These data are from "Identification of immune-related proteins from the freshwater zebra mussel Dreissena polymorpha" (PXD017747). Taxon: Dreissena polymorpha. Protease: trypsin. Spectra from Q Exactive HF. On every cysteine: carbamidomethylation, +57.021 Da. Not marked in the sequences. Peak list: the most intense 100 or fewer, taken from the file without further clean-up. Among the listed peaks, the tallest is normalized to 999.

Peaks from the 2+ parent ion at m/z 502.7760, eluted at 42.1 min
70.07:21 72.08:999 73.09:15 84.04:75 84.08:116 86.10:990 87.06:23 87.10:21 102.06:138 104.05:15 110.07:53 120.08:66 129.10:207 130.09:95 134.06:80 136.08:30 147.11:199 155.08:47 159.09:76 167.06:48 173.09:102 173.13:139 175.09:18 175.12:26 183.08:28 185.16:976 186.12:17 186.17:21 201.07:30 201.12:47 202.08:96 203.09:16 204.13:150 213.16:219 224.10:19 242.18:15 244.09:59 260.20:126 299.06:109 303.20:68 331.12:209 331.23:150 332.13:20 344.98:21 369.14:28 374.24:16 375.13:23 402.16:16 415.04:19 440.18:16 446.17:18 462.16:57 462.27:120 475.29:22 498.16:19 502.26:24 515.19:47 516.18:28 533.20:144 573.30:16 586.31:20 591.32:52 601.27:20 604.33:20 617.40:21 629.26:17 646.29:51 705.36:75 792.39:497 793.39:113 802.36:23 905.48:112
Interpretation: VLSNEMALK
Confidence: 0.99
Molecular formula: C43H77N11O14S
Calculated mass: 1003.5372 Da
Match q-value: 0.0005
Species: Dreissena polymorpha
Interpreted peaks:
72.08  imm. V
73.09  imm. V isotope
84.04  imm. E-H2O
84.08  imm. K-NH3
86.10  imm. L/I
87.06  imm. N
87.10  imm. L/I isotope
102.06  imm. E
104.05  imm. M
129.10  y1-H2O
130.09  y1-NH3
147.11  y1
173.13  internal LS-CO
185.16  a2
186.17  a2 isotope
201.12  internal LS
202.08  internal SN
203.09  internal MA
213.16  b2
242.18  y2-H2O
244.09  internal NE
260.20  y2
331.12  internal SNE
331.23  y3
332.13  internal EMA
375.13  internal NEM
446.17  internal NEMA
462.16  internal SNEM
462.27  y4
591.32  y5
705.36  y6
792.39  y7
793.39  y7 isotope
905.48  y8